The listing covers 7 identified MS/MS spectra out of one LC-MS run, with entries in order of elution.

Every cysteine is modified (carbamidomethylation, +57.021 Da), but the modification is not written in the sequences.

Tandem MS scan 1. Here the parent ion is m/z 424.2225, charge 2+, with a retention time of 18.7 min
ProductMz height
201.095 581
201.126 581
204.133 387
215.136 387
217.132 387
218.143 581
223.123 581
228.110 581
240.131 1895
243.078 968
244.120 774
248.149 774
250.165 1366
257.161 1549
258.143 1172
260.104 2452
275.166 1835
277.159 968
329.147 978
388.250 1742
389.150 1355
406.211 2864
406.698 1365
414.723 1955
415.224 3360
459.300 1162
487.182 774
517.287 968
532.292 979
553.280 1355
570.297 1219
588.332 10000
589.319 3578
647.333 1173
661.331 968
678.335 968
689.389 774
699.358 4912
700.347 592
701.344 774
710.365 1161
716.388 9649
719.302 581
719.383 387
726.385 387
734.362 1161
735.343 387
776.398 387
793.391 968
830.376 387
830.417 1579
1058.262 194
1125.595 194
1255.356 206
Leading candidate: MQEALQK
Confidence in the match: almost certain
Mods: none
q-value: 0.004
Protein: Rapunzel (LOC110487587, A0A060WYL1)
Location: 219-225
Organism: Oncorhynchus mykiss
Measured neutral mass: 846.430 Da
Fragment annotation: [(275.166, "y_2"), (388.250, "y_3"), (459.300, "y_4"), (588.332, "y_5"), (716.388, "y_6"), (260.104, "b_2"), (389.150, "b_3"), (257.161, "y_2-H2O"), (258.143, "y_2-NH3"), (699.358, "y_6-NH3"), (243.078, "b_2-NH3")]

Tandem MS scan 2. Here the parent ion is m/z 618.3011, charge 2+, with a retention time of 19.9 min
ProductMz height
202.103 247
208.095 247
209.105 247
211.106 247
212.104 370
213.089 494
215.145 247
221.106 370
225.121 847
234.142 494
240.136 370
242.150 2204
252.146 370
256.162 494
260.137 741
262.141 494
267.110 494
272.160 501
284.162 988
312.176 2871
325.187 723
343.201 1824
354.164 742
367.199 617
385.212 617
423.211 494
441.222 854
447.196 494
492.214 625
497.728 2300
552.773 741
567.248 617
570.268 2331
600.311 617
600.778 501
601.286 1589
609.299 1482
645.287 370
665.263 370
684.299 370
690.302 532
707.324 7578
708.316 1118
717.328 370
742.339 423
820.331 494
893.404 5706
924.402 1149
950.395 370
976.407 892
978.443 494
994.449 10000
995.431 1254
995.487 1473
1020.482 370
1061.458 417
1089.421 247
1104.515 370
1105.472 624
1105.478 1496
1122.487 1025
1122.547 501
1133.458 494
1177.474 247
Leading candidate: IQTWHEEHR
Confidence in the match: almost certain
Mods: none
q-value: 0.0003
Measured neutral mass: 1234.588 Da
Fragment annotation: [(312.176, "y_2"), (441.222, "y_3"), (570.268, "y_4"), (707.324, "y_5"), (354.164, "y_5(2+)"), (893.404, "y_6"), (447.196, "y_6(2+)"), (994.449, "y_7"), (497.728, "y_7(2+)"), (1122.487, "y_8"), (242.150, "b_2"), (343.201, "b_3"), (423.211, "y_3-H2O"), (690.302, "y_5-NH3"), (1104.515, "y_8-H2O"), (1105.478, "y_8-NH3"), (225.121, "b_2-NH3"), (325.187, "b_3-H2O"), (609.299, "parent-H2O(2+)"), (267.110, "internal HE")]

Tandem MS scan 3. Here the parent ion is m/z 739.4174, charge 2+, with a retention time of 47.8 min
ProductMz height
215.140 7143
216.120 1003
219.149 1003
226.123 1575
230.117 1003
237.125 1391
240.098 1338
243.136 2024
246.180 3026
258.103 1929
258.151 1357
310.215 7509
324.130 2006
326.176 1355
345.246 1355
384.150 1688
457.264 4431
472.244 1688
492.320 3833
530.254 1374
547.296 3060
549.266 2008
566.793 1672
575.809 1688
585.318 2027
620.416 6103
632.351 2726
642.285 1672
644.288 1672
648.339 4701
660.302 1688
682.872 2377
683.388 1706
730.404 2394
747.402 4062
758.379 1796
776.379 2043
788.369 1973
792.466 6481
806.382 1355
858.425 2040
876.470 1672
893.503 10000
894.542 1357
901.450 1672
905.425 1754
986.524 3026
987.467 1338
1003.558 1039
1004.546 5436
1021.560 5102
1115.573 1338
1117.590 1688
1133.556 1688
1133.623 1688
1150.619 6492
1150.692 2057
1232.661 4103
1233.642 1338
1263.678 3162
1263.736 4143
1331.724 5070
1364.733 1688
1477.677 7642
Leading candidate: ITLEQTGDKFVVK
Confidence in the match: almost certain
Mods: none
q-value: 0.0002
Protein: Fatty acid binding protein 2, intestinal (fabp2, A0A8K9WRC6)
Location: 34-46
Organism: Oncorhynchus mykiss
Measured neutral mass: 1476.820 Da
Fragment annotation: [(246.180, "y_2"), (345.246, "y_3"), (492.320, "y_4"), (620.416, "y_5"), (792.466, "y_7"), (893.503, "y_8"), (1021.560, "y_9"), (1150.619, "y_10"), (575.809, "y_10(2+)"), (1263.678, "y_11"), (632.351, "y_11(2+)"), (1364.733, "y_12"), (682.872, "y_12(2+)"), (215.140, "b_2"), (457.264, "b_4"), (585.318, "b_5"), (858.425, "b_8"), (986.524, "b_9"), (1232.661, "b_11"), (1331.724, "b_12"), (876.470, "y_8-NH3"), (1003.558, "y_9-H2O"), (1004.546, "y_9-NH3"), (566.793, "y_10-H2O(2+)"), (310.215, "b_3-H2O"), (1115.573, "b_10-H2O"), (730.404, "parent-H2O(2+)"), (243.136, "internal LE"), (472.244, "internal TLEQ")]

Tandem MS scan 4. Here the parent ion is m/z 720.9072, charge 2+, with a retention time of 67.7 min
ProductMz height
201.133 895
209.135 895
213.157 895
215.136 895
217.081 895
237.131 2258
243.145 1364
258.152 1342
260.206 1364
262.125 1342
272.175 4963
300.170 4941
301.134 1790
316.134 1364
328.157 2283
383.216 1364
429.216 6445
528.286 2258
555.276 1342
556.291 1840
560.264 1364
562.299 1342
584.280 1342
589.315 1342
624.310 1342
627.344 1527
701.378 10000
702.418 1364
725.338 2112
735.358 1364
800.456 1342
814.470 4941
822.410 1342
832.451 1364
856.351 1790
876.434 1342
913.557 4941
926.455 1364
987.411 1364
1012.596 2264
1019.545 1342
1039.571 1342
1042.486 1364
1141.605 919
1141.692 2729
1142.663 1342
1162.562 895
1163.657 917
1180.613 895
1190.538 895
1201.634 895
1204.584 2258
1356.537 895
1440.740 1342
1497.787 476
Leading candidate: IWEVVLPTEVQK
Confidence in the match: highly likely
Mods: none
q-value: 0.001
Measured neutral mass: 1439.800 Da
Fragment annotation: [(701.378, "y_6"), (814.470, "y_7"), (1012.596, "y_9"), (300.170, "b_2"), (429.216, "b_3"), (528.286, "b_4"), (627.344, "b_5"), (272.175, "a_2"), (555.276, "internal PTEVQ")]

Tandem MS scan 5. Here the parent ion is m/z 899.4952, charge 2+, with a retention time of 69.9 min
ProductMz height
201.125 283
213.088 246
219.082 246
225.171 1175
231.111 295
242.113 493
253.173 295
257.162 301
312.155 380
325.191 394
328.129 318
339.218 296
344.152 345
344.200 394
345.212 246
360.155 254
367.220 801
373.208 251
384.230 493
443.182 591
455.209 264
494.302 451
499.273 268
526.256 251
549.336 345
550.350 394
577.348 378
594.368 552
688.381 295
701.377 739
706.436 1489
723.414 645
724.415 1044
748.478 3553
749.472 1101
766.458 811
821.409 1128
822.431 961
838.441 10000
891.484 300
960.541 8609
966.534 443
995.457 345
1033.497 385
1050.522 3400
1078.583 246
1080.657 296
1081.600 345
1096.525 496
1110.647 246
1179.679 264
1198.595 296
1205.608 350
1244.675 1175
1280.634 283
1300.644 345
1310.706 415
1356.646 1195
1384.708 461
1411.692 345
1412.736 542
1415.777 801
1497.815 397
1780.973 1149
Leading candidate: RLNPLEDPDFTLIVR
Confidence in the match: highly likely
Mods: none
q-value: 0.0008
Measured neutral mass: 1796.976 Da
Fragment annotation: [(748.478, "y_6"), (960.541, "y_8"), (384.230, "b_3"), (594.368, "b_5"), (723.414, "b_6"), (838.441, "b_7"), (1050.522, "b_9"), (257.162, "y_2-NH3"), (577.348, "b_5-NH3"), (821.409, "b_7-NH3"), (1033.497, "b_9-NH3"), (1280.634, "b_11-H2O"), (213.088, "internal DP"), (360.155, "internal PDF")]

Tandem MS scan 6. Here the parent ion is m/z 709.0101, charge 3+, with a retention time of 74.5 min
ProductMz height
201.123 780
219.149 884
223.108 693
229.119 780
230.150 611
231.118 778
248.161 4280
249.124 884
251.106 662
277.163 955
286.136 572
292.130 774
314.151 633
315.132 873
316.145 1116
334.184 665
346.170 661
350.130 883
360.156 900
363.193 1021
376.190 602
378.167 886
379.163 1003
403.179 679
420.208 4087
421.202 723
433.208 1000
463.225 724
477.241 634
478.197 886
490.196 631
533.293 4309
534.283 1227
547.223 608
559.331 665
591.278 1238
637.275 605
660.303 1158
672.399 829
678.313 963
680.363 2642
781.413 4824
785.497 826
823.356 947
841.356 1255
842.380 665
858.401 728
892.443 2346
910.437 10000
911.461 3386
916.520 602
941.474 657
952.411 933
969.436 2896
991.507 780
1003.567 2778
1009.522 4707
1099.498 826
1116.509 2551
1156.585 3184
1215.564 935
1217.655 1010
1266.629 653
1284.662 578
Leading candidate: LYGEQSYQFVETFLGDTK
Confidence in the match: almost certain
Mods: none
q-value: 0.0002
Measured neutral mass: 2124.008 Da
Fragment annotation: [(248.161, "y_2"), (363.193, "y_3"), (420.208, "y_4"), (533.293, "y_5"), (680.363, "y_6"), (781.413, "y_7"), (910.437, "y_8"), (1009.522, "y_9"), (1156.585, "y_10"), (1284.662, "y_11"), (463.225, "b_4"), (591.278, "b_5"), (678.313, "b_6"), (841.356, "b_7"), (969.436, "b_8"), (1116.509, "b_9"), (1215.564, "b_10"), (230.150, "y_2-H2O"), (403.179, "y_4-NH3"), (892.443, "y_8-H2O"), (991.507, "y_9-H2O"), (1266.629, "y_11-H2O"), (660.303, "b_6-H2O"), (823.356, "b_7-H2O"), (952.411, "b_8-NH3"), (201.123, "internal VE-CO"), (229.119, "internal VE"), (249.124, "internal TF"), (292.130, "internal YQ"), (315.132, "internal GEQ"), (360.156, "internal ETF-H2O"), (376.190, "internal FVE"), (378.167, "internal ETF"), (379.163, "internal QSY"), (433.208, "internal FLGD"), (478.197, "internal YGEQ")]

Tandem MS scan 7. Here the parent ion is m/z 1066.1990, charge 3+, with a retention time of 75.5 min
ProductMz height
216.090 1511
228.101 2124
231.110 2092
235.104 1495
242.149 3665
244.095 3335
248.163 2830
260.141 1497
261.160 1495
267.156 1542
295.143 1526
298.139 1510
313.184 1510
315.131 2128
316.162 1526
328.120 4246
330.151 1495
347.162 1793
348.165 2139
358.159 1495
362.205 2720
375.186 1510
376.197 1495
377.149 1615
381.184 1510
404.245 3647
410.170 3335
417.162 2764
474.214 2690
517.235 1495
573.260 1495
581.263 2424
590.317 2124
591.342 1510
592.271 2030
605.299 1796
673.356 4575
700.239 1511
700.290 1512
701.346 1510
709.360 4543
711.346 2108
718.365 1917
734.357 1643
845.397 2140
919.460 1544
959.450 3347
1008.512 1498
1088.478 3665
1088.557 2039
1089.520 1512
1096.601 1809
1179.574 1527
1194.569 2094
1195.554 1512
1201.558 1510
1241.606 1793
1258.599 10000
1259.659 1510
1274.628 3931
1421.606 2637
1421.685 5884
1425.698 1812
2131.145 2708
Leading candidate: LQNPGHALEAGWFLLQYGLENGDQELQR
Confidence in the match: highly likely
Mods: none
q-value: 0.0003
Measured neutral mass: 3195.575 Da
Fragment annotation: [(673.356, "y_5"), (845.397, "y_7"), (959.450, "y_8"), (1088.478, "y_9"), (1201.558, "y_10"), (1258.599, "y_11"), (242.149, "b_2"), (718.365, "b_7"), (1088.557, "b_11"), (1274.628, "b_12"), (1421.685, "b_13"), (711.346, "b_13(2+)"), (701.346, "b_7-NH3"), (605.299, "internal PGHALE")]

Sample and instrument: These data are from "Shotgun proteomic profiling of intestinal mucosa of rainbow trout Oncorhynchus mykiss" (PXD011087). Species: Oncorhynchus mykiss. Sample conditions: material: posterior intestinal mucosa; treatment: Yersinia ruckeri biotype 2 (A7959-11) bath exposure; time: 3 days post exposure; extract: FASP tryptic digest. Peptides were produced with trypsin as the protease. Measurements were performed with TripleTOF 5600 as the instrument.